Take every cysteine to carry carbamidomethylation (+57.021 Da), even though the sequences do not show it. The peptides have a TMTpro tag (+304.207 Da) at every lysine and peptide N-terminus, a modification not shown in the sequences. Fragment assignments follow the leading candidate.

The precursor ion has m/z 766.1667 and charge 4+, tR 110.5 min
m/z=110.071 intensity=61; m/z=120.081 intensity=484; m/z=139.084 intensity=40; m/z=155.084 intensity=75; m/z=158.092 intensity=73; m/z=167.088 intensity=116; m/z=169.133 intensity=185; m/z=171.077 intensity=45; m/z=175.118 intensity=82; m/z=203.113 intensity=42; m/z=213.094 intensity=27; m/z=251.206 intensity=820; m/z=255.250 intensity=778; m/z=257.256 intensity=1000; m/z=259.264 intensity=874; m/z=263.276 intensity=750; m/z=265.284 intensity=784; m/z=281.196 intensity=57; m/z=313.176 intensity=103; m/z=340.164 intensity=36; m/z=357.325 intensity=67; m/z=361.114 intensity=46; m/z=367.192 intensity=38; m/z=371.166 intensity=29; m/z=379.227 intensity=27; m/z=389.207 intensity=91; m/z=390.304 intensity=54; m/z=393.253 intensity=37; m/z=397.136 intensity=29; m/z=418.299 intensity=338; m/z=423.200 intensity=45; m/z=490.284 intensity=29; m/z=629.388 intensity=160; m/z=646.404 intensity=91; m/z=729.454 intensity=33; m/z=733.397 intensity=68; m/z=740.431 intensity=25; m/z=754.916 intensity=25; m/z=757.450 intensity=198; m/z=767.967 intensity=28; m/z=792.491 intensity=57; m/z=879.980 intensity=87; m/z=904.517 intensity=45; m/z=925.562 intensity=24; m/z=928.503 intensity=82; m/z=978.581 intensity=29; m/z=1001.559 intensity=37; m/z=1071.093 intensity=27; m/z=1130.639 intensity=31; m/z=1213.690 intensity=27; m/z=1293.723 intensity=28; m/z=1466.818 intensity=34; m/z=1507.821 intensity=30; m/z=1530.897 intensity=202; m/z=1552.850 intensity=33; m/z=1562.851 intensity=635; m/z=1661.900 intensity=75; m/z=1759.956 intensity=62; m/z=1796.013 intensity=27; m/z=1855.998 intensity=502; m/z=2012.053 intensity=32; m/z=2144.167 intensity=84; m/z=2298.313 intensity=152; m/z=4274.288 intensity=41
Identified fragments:
120.08  immonium F
158.09  y1-NH3
175.12  y1
390.30  a1
418.30  b1
629.39  b3
729.45  a4
733.40  y10^2+
740.43  b4-NH3
757.45  b4
879.98  y13^2+
904.52  b5
928.50  y14^2+
978.58  y5
1293.72  y8
1562.85  y11
1661.90  y12
1856.00  y14
2012.05  y16-H2O
Top candidate: IPNQFQSSPPVPGDESVKIEER (confident, 99%)
Formula: C123[13C]14H219N31[15N]4O43
Theoretical neutral mass: 3060.6377 Da
Precursor mass error: -0.0 ppm
Intensity explained: 30%
Cleavages seen: 12 of 21
Protein: Heme-binding protein 1 (Hebp1, G3HB42)
Location: 104-125
Organism: Cricetulus griseus
Observed mass: 3060.638 Da

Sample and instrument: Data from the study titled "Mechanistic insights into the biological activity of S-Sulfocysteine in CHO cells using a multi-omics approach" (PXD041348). The specimen is from Cricetulus griseus. The sample was digested using trypsin. Spectra were acquired on timsTOF Pro.